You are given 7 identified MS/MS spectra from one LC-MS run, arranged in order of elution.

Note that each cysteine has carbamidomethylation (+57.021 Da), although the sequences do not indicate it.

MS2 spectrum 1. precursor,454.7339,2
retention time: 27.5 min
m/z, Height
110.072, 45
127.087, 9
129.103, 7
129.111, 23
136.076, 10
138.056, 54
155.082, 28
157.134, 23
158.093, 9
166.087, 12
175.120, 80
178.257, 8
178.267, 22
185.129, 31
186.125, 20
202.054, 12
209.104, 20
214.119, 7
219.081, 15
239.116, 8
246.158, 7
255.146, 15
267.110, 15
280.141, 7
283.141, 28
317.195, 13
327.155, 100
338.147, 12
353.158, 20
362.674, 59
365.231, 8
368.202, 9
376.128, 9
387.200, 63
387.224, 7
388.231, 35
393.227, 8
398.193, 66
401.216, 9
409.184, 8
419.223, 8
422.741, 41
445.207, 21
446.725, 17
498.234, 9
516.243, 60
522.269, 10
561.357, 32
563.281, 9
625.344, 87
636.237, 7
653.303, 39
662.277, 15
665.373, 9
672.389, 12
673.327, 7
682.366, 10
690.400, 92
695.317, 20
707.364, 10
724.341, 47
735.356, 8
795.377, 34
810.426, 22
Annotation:
m/z 110.072: imm. H
m/z 157.134: a2
m/z 158.093: y1-NH3
m/z 175.120: y1
m/z 185.129: b2
m/z 209.104: internal AH
m/z 239.116: internal HE-CO
m/z 267.110: internal HE
m/z 280.141: internal AAH
m/z 327.155: y5²⁺
m/z 338.147: internal AHE
m/z 362.674: y6²⁺
m/z 365.231: a4
m/z 387.200: y3
m/z 393.227: b4
m/z 398.193: y7²⁺
m/z 409.184: internal AAHE
m/z 498.234: y4-H2O
m/z 516.243: y4
m/z 522.269: b5
m/z 653.303: y5
m/z 724.341: y6
m/z 795.377: y7
Leading candidate: IAAHEPDR
Chance of being right: 99%
Precursor mass error: +2.3 ppm
Matched intensity: 49%
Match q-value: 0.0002
Source protein: Adenylate/guanylate cyclase protein (cyaH, Q2K8M7)
Residues: 126-133
Neutral mass: 907.453 Da

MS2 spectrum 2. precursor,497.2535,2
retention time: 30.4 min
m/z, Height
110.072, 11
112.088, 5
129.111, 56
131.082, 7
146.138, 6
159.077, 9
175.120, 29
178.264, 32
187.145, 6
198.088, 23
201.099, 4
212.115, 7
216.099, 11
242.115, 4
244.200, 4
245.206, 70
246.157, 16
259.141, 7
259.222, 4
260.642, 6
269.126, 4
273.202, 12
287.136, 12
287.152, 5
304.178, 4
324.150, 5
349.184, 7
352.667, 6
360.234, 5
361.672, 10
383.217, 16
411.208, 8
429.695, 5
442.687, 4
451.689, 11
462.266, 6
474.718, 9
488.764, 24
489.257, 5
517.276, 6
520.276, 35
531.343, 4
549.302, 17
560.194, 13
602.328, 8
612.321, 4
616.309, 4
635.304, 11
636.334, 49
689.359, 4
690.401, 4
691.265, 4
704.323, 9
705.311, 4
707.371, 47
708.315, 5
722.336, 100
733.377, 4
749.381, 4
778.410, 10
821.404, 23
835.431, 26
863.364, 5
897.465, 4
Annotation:
m/z 112.088: imm. R-NH3
m/z 131.082: a2
m/z 159.077: b2
m/z 175.120: y1
m/z 198.088: b3-H2O
m/z 216.099: b3
m/z 259.141: a4
m/z 269.126: b4-H2O
m/z 287.136: b4
m/z 349.184: y3
m/z 462.266: y4
m/z 549.302: y5
m/z 636.334: y6
m/z 689.359: y7-H2O
m/z 707.371: y7
m/z 778.410: y8
m/z 835.431: y9
Leading candidate: ASGAASSLSSR
Chance of being right: 99%
Precursor mass error: +3.8 ppm
Matched intensity: 31%
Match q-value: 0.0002
Source protein: Nutrient deprivation-induced protein (ndiA3, Q2KB94)
Residues: 170-180
Neutral mass: 992.492 Da

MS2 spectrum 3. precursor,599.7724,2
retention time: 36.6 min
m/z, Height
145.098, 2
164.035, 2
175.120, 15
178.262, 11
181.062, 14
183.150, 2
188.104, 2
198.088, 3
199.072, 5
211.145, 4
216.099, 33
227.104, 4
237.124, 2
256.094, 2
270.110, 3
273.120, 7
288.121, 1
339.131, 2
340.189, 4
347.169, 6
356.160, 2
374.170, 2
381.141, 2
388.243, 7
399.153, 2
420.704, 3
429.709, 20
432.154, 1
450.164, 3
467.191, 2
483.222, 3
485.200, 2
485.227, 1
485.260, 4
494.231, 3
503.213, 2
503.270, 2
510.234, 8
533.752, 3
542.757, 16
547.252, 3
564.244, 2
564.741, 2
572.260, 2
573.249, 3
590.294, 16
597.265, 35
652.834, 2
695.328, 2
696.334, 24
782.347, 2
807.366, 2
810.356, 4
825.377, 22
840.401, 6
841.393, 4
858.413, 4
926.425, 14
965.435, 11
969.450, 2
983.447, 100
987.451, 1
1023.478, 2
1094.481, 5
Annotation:
m/z 175.120: y1
m/z 188.104: a2
m/z 198.088: b2-H2O
m/z 199.072: b2-NH3
m/z 216.099: b2
m/z 256.094: b3-NH3
m/z 270.110: internal GTE-H2O
m/z 273.120: b3
m/z 288.121: internal GTE
m/z 347.169: y3
m/z 356.160: b4-H2O
m/z 374.170: b4
m/z 483.222: y9-H2O²⁺
m/z 485.200: b5-H2O
m/z 503.213: b5
m/z 510.234: y4
m/z 547.252: y10-H2O²⁺
m/z 597.265: y5
m/z 696.334: y6
m/z 807.366: y7-H2O
m/z 825.377: y7
m/z 926.425: y8
m/z 965.435: y9-H2O
m/z 983.447: y9
m/z 1094.481: y10-NH3
Leading candidate: SQGTEVSYGDR
Chance of being right: 99%
Precursor mass error: +3.4 ppm
Matched intensity: 65%
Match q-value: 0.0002
Source protein: Aspartate-semialdehyde dehydrogenase (asd, Q2K2U3)
Residues: 40-50
Neutral mass: 1197.530 Da

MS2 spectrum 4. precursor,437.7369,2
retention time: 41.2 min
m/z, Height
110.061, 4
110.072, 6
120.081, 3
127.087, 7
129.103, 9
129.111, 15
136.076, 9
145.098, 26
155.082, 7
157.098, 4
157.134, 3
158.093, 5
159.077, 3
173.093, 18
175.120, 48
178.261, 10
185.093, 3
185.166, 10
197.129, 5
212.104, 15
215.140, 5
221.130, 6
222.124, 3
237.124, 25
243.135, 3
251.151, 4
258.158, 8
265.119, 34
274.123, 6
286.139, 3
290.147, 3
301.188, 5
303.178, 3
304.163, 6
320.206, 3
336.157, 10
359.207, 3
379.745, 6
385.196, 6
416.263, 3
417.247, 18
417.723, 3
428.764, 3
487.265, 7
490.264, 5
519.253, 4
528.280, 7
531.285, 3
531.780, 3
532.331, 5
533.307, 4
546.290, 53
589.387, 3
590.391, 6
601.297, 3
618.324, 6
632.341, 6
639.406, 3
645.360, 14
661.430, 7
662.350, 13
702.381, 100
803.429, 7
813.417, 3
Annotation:
m/z 129.103: internal GV-CO
m/z 145.098: a2
m/z 155.082: b2-H2O
m/z 157.098: internal GV
m/z 158.093: y1-NH3
m/z 159.077: internal TG
m/z 173.093: b2
m/z 175.120: y1
m/z 212.104: b3-H2O
m/z 215.140: internal EI-CO
m/z 243.135: internal EI
m/z 286.139: internal GVE
m/z 304.163: y2
m/z 417.247: y3
m/z 528.280: y4-H2O
m/z 546.290: y4
m/z 645.360: y5
m/z 702.381: y6
m/z 803.429: y7
Leading candidate: ATGVEIER
Chance of being right: 99%
Precursor mass error: +4.2 ppm
Matched intensity: 55%
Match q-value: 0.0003
Source protein: Oxygen-dependent choline dehydrogenase (betA, Q2KB43)
Residues: 226-233
Neutral mass: 873.459 Da

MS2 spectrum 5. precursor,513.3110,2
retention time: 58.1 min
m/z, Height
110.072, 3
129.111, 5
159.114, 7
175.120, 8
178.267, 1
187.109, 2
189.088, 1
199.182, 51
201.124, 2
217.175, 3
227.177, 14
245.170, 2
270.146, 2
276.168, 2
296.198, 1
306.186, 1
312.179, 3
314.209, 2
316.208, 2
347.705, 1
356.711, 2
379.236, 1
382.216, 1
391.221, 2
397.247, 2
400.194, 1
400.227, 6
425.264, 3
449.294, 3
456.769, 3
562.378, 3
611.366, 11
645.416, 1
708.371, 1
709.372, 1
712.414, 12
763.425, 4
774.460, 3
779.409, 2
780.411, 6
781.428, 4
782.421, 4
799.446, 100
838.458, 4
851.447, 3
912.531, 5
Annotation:
m/z 110.072: imm. H
m/z 159.114: internal VS-CO
m/z 175.120: y1
m/z 187.109: internal VS
m/z 189.088: internal ST
m/z 199.182: a2
m/z 201.124: internal IS
m/z 227.177: b2
m/z 296.198: b3-H2O
m/z 306.186: y5²⁺
m/z 312.179: y2
m/z 314.209: b3
m/z 347.705: y6-H2O²⁺
m/z 356.711: y6²⁺
m/z 391.221: y7-H2O²⁺
m/z 397.247: b4-H2O
m/z 400.227: y7²⁺
m/z 425.264: y3
m/z 456.769: y8²⁺
m/z 611.366: y5
m/z 712.414: y6
m/z 782.421: y7-NH3
m/z 799.446: y7
m/z 912.531: y8
Leading candidate: LISTVSLHR
Chance of being right: 99%
Precursor mass error: +4.4 ppm
Matched intensity: 81%
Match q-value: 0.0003
Source protein: Hypothetical conserved protein (RHE_CH03484, Q2K4J6)
Residues: 110-118
Neutral mass: 1024.607 Da

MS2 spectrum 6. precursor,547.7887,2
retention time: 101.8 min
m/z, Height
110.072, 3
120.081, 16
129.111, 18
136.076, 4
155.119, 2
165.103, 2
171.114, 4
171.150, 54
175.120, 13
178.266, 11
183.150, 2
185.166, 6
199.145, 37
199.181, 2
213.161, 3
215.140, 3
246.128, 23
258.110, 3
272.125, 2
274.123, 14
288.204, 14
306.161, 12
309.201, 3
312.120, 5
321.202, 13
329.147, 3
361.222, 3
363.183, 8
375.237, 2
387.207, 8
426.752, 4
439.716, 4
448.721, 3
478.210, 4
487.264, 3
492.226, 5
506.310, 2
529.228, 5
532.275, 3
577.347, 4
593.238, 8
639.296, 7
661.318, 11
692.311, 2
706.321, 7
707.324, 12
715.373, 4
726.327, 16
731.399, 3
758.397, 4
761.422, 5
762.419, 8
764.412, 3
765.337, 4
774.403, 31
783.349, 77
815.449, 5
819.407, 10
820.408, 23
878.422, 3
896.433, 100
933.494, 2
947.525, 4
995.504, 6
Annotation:
m/z 120.081: imm. F
m/z 171.114: internal IG
m/z 171.150: a2
m/z 175.120: y1
m/z 185.166: internal VI-CO
m/z 199.145: b2
m/z 213.161: internal VI
m/z 306.161: y2
m/z 363.183: y3
m/z 439.716: y8-H2O²⁺
m/z 448.721: y8²⁺
m/z 492.226: y4
m/z 639.296: y5
m/z 726.327: y6
m/z 765.337: y7-H2O
m/z 783.349: y7
m/z 878.422: y8-H2O
m/z 896.433: y8
m/z 995.504: y9
Leading candidate: VVIGSFEGMR
Chance of being right: 99%
Precursor mass error: +3.5 ppm
Matched intensity: 55%
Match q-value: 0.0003
Source protein: Hypothetical conserved protein (RHE_CH00914, Q2KBR1)
Residues: 172-181
Neutral mass: 1093.563 Da
Probable second peptide in the scan: CLLIDGDMR/2 at m/z 546.76, with b2 274.123, b3 387.207, y4 478.210, y5 593.238, y6 706.321, y7 819.407

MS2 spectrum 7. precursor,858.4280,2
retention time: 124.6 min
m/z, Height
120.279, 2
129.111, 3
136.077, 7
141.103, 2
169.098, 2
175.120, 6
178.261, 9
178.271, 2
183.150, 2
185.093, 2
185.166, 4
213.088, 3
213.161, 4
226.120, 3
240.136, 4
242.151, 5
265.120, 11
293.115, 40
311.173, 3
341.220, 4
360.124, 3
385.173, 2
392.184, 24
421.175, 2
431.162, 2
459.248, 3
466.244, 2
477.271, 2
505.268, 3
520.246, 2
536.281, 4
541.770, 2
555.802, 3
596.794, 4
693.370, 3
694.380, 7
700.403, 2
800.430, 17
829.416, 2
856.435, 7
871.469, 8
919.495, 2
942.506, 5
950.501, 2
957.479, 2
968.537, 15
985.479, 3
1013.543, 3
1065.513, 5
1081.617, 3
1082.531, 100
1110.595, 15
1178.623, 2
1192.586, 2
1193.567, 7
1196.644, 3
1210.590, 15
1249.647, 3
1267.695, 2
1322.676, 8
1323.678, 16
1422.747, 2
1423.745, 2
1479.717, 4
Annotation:
m/z 175.120: y1
m/z 213.088: b2-H2O
m/z 360.124: b3-H2O
m/z 385.173: b4-CH4SO
m/z 431.162: b4-H2O
m/z 459.248: y3
m/z 871.469: y7
m/z 968.537: y8
m/z 1081.617: y9
m/z 1178.623: y10-H2O
m/z 1196.644: y10
m/z 1267.695: y11
Leading candidate: ETM(+15.99)AADIPLAIDHFR
Chance of being right: 90%
Precursor mass error: +3.8 ppm
Matched intensity: 12%
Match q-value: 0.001
Source protein: Aldehyde dehydrogenase (RHE_CH03723, Q2K3V8)
Residues: 108-122
Neutral mass: 1714.841 Da
Probable second peptide in the scan: YEVLQPEYNLYQR/2 at m/z 857.93, with b2 293.115, b3 392.184, y3 466.244, b4 505.268, y5 693.370, y6 856.435, y7 985.479, y8 1082.531, y9 1210.590, y10 1323.678, y11 1422.747

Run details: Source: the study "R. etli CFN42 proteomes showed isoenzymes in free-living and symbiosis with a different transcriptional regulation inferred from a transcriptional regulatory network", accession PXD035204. Origin (species): Rhizobium etli CFN 42. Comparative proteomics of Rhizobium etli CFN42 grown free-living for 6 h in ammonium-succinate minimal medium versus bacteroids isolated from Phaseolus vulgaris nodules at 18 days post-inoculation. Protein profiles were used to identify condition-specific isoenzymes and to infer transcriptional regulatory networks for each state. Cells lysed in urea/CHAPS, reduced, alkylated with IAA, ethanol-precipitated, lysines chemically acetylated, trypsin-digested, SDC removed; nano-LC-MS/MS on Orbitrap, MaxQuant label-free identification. Conditions of this sample: strain: CFN42; material: bacteroids from root nodules; setting: symbiosis with Phaseolus vulgaris; time: 18 days post-inoculation. Digestion: trypsin. Setup: LTQ, HCD.